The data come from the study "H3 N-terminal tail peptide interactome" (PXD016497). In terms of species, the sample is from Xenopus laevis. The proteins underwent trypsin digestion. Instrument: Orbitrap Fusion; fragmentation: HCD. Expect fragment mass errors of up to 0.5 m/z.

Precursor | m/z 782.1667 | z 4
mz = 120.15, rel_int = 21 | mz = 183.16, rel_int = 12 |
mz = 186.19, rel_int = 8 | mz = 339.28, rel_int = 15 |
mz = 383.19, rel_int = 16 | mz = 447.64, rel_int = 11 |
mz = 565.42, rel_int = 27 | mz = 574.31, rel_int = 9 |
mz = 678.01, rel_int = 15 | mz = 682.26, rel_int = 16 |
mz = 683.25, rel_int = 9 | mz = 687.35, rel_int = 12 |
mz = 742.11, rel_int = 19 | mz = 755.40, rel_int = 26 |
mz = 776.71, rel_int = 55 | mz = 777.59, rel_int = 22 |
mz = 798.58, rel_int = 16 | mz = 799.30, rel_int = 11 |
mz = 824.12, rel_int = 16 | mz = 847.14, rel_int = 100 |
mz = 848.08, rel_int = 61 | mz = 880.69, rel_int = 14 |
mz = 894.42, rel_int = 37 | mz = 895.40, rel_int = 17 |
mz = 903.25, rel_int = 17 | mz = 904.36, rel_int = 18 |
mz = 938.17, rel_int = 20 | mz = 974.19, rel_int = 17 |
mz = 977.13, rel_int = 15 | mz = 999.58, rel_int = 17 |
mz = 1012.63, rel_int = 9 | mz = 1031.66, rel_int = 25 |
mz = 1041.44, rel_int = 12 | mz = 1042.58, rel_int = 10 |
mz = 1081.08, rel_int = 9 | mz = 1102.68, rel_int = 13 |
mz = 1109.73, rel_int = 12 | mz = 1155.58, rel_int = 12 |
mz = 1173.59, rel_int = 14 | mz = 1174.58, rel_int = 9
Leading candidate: LPTVYLVDSGGAFLPLQAELFPDKQHGGR
Estimated confidence: 90%
Close rivals: none
Calculated mass: 3124.6346 Da
Explained intensity: 51%
Bonds covered: 11 of 28
Ions assigned: 120.15 = immonium F | 183.16 = a2 | 383.19 = a4 | 447.64 = y8++ | 574.31 = b5 | 678.01 = y12++ | 682.26 = y6 | 683.25 = y6 13C | 687.35 = b6 | 742.11 = y13++ | 798.58 = y14++ | 847.14 = y15++ | 894.42 = y8 | 895.40 = y8 13C | 977.13 = y17++ | 1012.63 = y18++ | 1041.44 = y9 | 1042.58 = y9 13C | 1102.68 = b11 | 1155.58 = b12-H2O | 1173.59 = b12 | 1174.58 = b12 13C